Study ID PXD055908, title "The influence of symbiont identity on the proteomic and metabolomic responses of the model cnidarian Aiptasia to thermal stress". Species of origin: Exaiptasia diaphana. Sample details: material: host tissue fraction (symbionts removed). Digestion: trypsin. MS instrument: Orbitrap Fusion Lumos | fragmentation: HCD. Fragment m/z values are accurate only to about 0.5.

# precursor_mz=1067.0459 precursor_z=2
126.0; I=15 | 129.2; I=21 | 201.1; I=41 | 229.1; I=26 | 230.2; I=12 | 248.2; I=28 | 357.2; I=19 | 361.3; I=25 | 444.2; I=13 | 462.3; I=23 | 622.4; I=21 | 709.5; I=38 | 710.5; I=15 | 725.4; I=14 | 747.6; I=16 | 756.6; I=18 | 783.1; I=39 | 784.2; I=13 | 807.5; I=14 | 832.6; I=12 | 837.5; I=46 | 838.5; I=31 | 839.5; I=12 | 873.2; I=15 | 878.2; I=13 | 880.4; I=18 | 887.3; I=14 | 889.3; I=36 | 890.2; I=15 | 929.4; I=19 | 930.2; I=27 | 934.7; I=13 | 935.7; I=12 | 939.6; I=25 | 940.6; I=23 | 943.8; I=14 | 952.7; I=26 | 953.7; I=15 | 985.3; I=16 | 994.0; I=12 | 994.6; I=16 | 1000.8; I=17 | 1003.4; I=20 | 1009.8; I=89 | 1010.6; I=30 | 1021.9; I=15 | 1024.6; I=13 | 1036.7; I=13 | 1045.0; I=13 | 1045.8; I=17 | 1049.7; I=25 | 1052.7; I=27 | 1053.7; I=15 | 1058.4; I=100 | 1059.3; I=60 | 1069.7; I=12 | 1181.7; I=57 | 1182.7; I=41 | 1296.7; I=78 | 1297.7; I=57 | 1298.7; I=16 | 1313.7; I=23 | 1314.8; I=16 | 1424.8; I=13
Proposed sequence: DLQPDRLTLEDKSC(+57.02)TLTK
Match confidence: firm, 99%
Mods: carbamidomethylation on C14
Molecular formula: C89H153N25O33S
Calculated monoisotopic mass: 2132.0783 Da
Mass error: -0.5 ppm
Backbone bonds with an ion: 14 of 17
Protein: ZP domain-containing protein (A0A913X4J0)
Protein positions: 50-67
Species: Exaiptasia diaphana
Order not fixed by the main ion series: P4-D5, L7-T8, T17-K18
What each peak is:
126.0; I=15 "unknown" | 129.2; I=21 "y1-H2O" | 201.1; I=41 "a2" | 229.1; I=26 "b2" | 230.2; I=12 "unknown" | 248.2; I=28 "y2" | 357.2; I=19 "b3" | 361.3; I=25 "y3" | 444.2; I=13 "unknown" | 462.3; I=23 "y4" | 622.4; I=21 "y5" | 709.5; I=38 "y6" | 710.5; I=15 "y6 isotope" | 725.4; I=14 "b6" | 747.6; I=16 "unknown" | 756.6; I=18 "b13++" | 783.1; I=39 "y13++" | 784.2; I=13 "unknown" | 807.5; I=14 "unknown" | 832.6; I=12 "unknown" | 837.5; I=46 "y7" | 838.5; I=31 "unknown" | 839.5; I=12 "unknown" | 873.2; I=15 "unknown" | 878.2; I=13 "unknown" | 880.4; I=18 "unknown" | 887.3; I=14 "unknown" | 889.3; I=36 "y15++" | 890.2; I=15 "unknown" | 929.4; I=19 "unknown" | 930.2; I=27 "unknown" | 934.7; I=13 "unknown" | 935.7; I=12 "unknown" | 939.6; I=25 "b8" | 940.6; I=23 "unknown" | 943.8; I=14 "unknown" | 952.7; I=26 "unknown" | 953.7; I=15 "unknown" | 985.3; I=16 "unknown" | 994.0; I=12 "unknown" | 994.6; I=16 "unknown" | 1000.8; I=17 "unknown" | 1003.4; I=20 "unknown" | 1009.8; I=89 "y17++" | 1010.6; I=30 "unknown" | 1021.9; I=15 "unknown" | 1024.6; I=13 "unknown" | 1036.7; I=13 "unknown" | 1045.0; I=13 "unknown" | 1045.8; I=17 "unknown" | 1049.7; I=25 "unknown" | 1052.7; I=27 "b9" | 1053.7; I=15 "b9 isotope" | 1058.4; I=100 "p-H2O++" | 1059.3; I=60 "unknown" | 1069.7; I=12 "unknown" | 1181.7; I=57 "b10" | 1182.7; I=41 "b10 isotope" | 1296.7; I=78 "b11" | 1297.7; I=57 "b11 isotope" | 1298.7; I=16 "unknown" | 1313.7; I=23 "unknown" | 1314.8; I=16 "unknown" | 1424.8; I=13 "b12"